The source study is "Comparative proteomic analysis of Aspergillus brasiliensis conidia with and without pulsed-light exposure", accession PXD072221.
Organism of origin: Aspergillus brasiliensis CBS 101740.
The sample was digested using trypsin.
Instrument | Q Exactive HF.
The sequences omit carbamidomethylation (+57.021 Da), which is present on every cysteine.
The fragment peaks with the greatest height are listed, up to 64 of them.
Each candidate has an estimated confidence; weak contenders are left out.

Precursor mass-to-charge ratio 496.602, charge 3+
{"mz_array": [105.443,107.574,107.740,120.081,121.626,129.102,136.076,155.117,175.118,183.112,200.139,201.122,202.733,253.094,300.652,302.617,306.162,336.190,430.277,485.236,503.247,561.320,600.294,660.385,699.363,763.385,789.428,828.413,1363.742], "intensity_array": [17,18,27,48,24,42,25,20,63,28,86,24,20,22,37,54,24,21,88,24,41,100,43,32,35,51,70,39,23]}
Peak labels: y1 +R (175.12), y4 +AAL (430.28), y5 +M (561.32), y6 +V (660.39), y7 +E (789.43), b5 (503.25), b6 +P (600.29), b6^2+ (300.65), b7 +V (699.36), b8 +E (828.41), b5-18 (485.24)
Suggested sequence: TGKTDPVEVMAALR (confidence 99%)
Modifications: none; Chemical formula: C63H110N18O21S; Monoisotopic mass: 1486.7814 Da; Matched intensity: 50%; Cleavages seen: 7 of 13; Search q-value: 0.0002; Protein match: hydroxyacylglutathione hydrolase (ASPBRDRAFT_202333, A0A1L9V054); Position in protein: 633-646; Organism: Aspergillus brasiliensis